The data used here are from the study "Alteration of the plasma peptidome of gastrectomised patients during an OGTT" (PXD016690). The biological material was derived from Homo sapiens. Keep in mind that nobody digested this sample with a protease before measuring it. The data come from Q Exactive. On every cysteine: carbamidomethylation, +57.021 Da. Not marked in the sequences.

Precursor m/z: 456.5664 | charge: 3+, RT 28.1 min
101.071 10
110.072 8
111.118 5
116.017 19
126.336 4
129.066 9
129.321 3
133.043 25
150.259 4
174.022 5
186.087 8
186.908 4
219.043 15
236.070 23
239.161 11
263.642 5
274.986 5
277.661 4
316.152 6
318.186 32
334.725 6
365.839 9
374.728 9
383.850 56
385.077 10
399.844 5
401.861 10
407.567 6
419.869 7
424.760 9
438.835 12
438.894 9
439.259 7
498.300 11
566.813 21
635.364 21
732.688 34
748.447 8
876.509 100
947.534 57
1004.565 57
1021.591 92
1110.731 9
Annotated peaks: 876.509 = b7, 947.534 = b8, 1004.565 = b9, 318.186 = b5^2, 133.043 = immonium C(cam), 236.070 = y2, 635.364 = b5, 566.813 = b10^2, 498.300 = b4, 101.071 = immonium Q, 374.728 = b6^2, 129.066 = int AG, 748.447 = b6, 110.072 = immonium H, 186.087 = int GQ
Likeliest peptide: REIVHIQAGQCG
Confidence: possible
Could also be: REIVHLQAGQCG, possible
These differ only by I and L, which have the same mass.
Precursor neutral mass: 1366.677 Da